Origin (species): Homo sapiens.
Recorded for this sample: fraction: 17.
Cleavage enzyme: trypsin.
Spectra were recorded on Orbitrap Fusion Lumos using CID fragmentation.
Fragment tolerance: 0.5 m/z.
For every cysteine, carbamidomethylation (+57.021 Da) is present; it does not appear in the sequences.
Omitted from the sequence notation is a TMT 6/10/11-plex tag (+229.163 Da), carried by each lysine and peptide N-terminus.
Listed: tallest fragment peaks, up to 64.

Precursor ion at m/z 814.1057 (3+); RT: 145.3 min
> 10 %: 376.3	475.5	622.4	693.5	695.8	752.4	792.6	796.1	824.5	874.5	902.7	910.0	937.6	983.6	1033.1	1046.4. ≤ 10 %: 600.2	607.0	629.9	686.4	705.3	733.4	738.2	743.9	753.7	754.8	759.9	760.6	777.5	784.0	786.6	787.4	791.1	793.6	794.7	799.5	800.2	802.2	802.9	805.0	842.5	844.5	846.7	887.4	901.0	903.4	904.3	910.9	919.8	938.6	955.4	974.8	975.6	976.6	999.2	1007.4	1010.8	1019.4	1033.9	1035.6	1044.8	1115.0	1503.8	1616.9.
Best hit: QELPFMATENIIMAM[Oxidation]VK [99%]
Organism: Homo sapiens
Residues the ladder does not order: Q1-F5, A7-N10
Fragment matches: 376.3 = y1; 475.5 = y2; 622.4 = y3; 693.5 = y4; 824.5 = y5; 937.6 = y6; 733.4 = y11^2; 844.5 = b5; 975.6 = b6; 695.8 = b10^2; 1503.8 = b11; 752.4 = b11^2; 1616.9 = b12; 874.5 = b13^2; 910.0 = b14^2; 983.6 = b15^2; 1033.1 = b16^2; 629.9 = b9-H2O^2; 901.0 = b14-H2O^2; 938.6 = y6 M+1